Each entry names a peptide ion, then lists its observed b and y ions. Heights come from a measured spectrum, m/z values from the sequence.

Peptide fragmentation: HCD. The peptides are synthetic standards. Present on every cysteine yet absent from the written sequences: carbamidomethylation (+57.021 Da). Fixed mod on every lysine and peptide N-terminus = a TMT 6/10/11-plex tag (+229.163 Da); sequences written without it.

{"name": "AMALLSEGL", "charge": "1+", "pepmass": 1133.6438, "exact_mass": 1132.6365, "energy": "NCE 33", "ions": {"189.123": [0.01, "y2"], "301.207": [0.21, "b1"], "405.198": [0.01, "y4"], "432.248": [0.32, "b2"], "503.285": [0.70, "b3"], "616.369": [1.00, "b4"], "729.453": [0.64, "b5"], "816.485": [0.27, "b6"], "945.528": [0.21, "b7"], "1002.549": [0.10, "b8"]}}

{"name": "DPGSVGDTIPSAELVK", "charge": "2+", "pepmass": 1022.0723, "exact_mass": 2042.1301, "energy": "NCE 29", "ions": {"345.197": [0.81, "b1"], "376.276": [0.62, "y1"], "442.250": [0.03, "b2"], "475.344": [0.14, "y2"], "499.271": [0.04, "b3"], "586.303": [0.13, "b4"], "588.428": [0.16, "y3"], "685.372": [0.14, "b5"], "717.471": [0.07, "y4"], "788.508": [0.06, "y5"], "849.977": [0.16, "y15²⁺"], "857.420": [0.38, "b7"], "958.468": [0.24, "b8"], "972.593": [1.00, "y7"], "1071.552": [0.44, "b9"], "1085.677": [0.10, "y8"], "1186.724": [0.34, "y9"], "1358.773": [0.19, "y11"], "1455.716": [0.10, "b13"], "1457.841": [0.06, "y12"], "1544.873": [0.05, "y13"], "1568.801": [0.06, "b14"], "1667.869": [0.10, "b15"], "1698.948": [0.30, "y15"]}}

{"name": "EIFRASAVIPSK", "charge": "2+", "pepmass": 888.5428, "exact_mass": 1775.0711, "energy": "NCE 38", "ions": {"359.213": [0.17, "b1"], "376.276": [0.33, "y1"], "463.308": [0.05, "y2"], "472.297": [0.11, "b2"], "502.790": [0.02, "b7²⁺"], "552.324": [0.09, "b8²⁺"], "560.361": [1.00, "y3"], "579.364": [0.03, "y9²⁺"], "608.866": [0.05, "b9²⁺"], "619.365": [0.06, "b3"], "652.898": [0.02, "y10²⁺"], "657.393": [0.03, "b10²⁺"], "673.445": [0.15, "y4"], "700.909": [0.02, "b11²⁺"], "709.440": [0.17, "y11²⁺"], "772.513": [0.05, "y5"], "775.466": [0.08, "b4"], "843.550": [0.04, "y6"], "846.503": [0.02, "b5"], "930.582": [0.04, "y7"], "933.536": [0.02, "b6"], "1001.619": [0.05, "y8"], "1004.573": [0.05, "b7"], "1103.641": [0.14, "b8"], "1216.725": [0.13, "b9"], "1400.810": [0.05, "b11"], "1417.873": [0.03, "y11"]}}

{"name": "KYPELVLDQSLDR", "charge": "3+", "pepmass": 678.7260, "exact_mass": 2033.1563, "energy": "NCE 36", "ions": {"175.119": [0.88, "y1"], "290.146": [0.05, "y2"], "294.218": [0.33, "b1²⁺"], "375.749": [0.44, "b2²⁺"], "403.230": [0.03, "y3"], "424.276": [0.03, "b3²⁺"], "488.797": [1.00, "b4²⁺"], "490.262": [0.08, "y4"], "545.339": [0.75, "b5²⁺"], "587.428": [0.16, "b1"], "594.873": [0.65, "b6²⁺"], "618.321": [0.68, "y5"], "642.843": [0.01, "y11²⁺"], "651.415": [0.24, "b7²⁺"], "708.929": [0.70, "b8²⁺"], "724.375": [0.02, "y12²⁺"], "733.348": [0.27, "y6"], "750.491": [0.12, "b2"], "772.958": [0.12, "b9²⁺"], "816.474": [0.08, "b10²⁺"], "846.432": [0.39, "y7"], "930.530": [0.16, "b12²⁺"], "945.500": [0.23, "y8"], "976.587": [0.08, "b4"], "1058.584": [0.20, "y9"], "1089.671": [0.08, "b5"], "1187.627": [0.06, "y10"], "1188.739": [0.07, "b6"], "1284.679": [0.30, "y11"], "1301.823": [0.01, "b7"], "1416.850": [0.02, "b8"], "1447.743": [0.09, "y12"]}}

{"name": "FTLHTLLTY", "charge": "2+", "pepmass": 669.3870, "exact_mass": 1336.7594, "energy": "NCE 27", "ions": {"182.081": [0.03, "y1"], "283.129": [0.13, "y2"], "364.718": [0.14, "b4²⁺"], "396.213": [0.05, "y3"], "415.242": [0.81, "b5²⁺"], "471.784": [1.00, "b6²⁺"], "478.286": [0.01, "b2"], "528.326": [0.93, "b7²⁺"], "578.850": [0.46, "b8²⁺"], "591.370": [0.10, "b3"], "610.345": [0.02, "y5"], "728.429": [0.18, "b4"], "747.404": [0.02, "y6"], "829.477": [0.13, "b5"], "942.561": [0.14, "b6"], "1055.645": [0.08, "b7"]}}

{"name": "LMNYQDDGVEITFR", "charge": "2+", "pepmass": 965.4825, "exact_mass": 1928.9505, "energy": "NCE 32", "ions": {"175.119": [0.32, "y1"], "322.187": [0.06, "y2"], "343.254": [0.55, "b1"], "423.235": [0.10, "y3"], "474.295": [0.26, "b2"], "536.319": [0.25, "y4"], "588.338": [0.24, "b3"], "665.362": [0.08, "y5"], "751.401": [0.15, "b4"], "764.430": [0.02, "y6"], "821.452": [1.00, "y7"], "879.460": [0.13, "b5"], "936.479": [0.47, "y8"], "994.487": [0.36, "b6"], "1051.505": [0.14, "y9"], "1109.513": [0.48, "b7"], "1166.535": [0.16, "b8"], "1179.564": [0.11, "y10"], "1265.603": [0.13, "b9"], "1342.627": [0.12, "y11"], "1394.646": [0.21, "b10"], "1456.670": [0.20, "y12"], "1507.730": [0.07, "b11"], "1587.711": [0.26, "y13"], "1608.778": [0.03, "b12"], "1755.846": [0.05, "b13"]}}

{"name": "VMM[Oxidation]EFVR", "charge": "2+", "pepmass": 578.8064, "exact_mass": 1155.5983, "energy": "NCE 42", "ions": {"175.119": [1.00, "y1"], "274.187": [0.08, "y2"], "329.239": [0.40, "b1"], "421.256": [0.30, "y3"], "460.279": [0.27, "b2"], "550.298": [0.09, "y4"], "607.315": [0.07, "b3"], "736.357": [0.11, "b4"], "883.426": [0.02, "b5"]}}

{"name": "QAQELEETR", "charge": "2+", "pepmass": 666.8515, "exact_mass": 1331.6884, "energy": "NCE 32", "ions": {"175.119": [0.28, "y1"], "276.167": [1.00, "y2"], "358.229": [0.34, "b1"], "405.209": [0.21, "y3"], "429.266": [0.14, "b2"], "534.252": [0.03, "y4"], "557.324": [0.15, "b3"], "647.336": [0.21, "y5"], "686.367": [0.39, "b4"], "776.378": [0.06, "y6"], "799.451": [0.21, "b5"], "904.437": [0.08, "y7"], "928.494": [0.35, "b6"], "975.474": [0.30, "y8"], "1057.536": [0.53, "b7"], "1158.584": [0.10, "b8"]}}

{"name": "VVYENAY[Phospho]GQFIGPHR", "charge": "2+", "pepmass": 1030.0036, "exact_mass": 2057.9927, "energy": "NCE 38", "ions": {"175.119": [0.34, "y1"], "312.178": [0.02, "y2"], "329.239": [1.00, "b1"], "409.231": [0.13, "y3"], "428.307": [0.63, "b2"], "466.252": [0.33, "y4"], "579.336": [0.09, "y5"], "591.370": [0.20, "b3"], "720.413": [0.19, "b4"], "726.405": [0.06, "y6"], "834.456": [0.12, "b5"], "854.463": [0.02, "y7"], "905.493": [0.09, "b6"], "911.485": [0.07, "y8"], "942.948": [0.01, "b14²⁺"], "1148.523": [0.04, "b7"], "1154.514": [0.03, "y9"], "1205.544": [0.03, "b8"], "1225.551": [0.05, "y10"], "1333.603": [0.04, "b9"], "1339.594": [0.05, "y11"], "1468.637": [0.02, "y12"], "1480.671": [0.02, "b10"], "1593.755": [0.02, "b11"], "1631.700": [0.04, "y13"], "1650.777": [0.05, "b12"], "1730.769": [0.04, "y14"], "1884.888": [0.02, "b14"]}}

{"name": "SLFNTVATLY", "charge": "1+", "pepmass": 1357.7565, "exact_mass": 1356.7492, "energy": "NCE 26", "ions": {"317.202": [0.03, "b1"], "430.286": [0.09, "b2"], "577.355": [0.16, "b3"], "691.398": [0.20, "b4"], "792.445": [0.44, "b5"], "891.514": [0.97, "b6"], "962.551": [0.96, "b7"], "1063.599": [1.00, "b8"], "1176.683": [0.80, "b9"]}}

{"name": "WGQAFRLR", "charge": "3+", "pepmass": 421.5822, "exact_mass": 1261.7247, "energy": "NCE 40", "ions": {"175.119": [1.00, "y1"], "288.203": [0.34, "y2"], "296.190": [0.04, "y4²⁺"], "331.708": [0.05, "y5²⁺"], "416.250": [0.33, "b1"], "424.248": [0.17, "y7²⁺"], "473.271": [0.73, "b2"], "591.373": [0.04, "y4"], "601.330": [0.40, "b3"], "662.410": [0.07, "y5"], "672.367": [0.14, "b4"], "819.435": [0.05, "b5"], "847.490": [0.16, "y7"]}}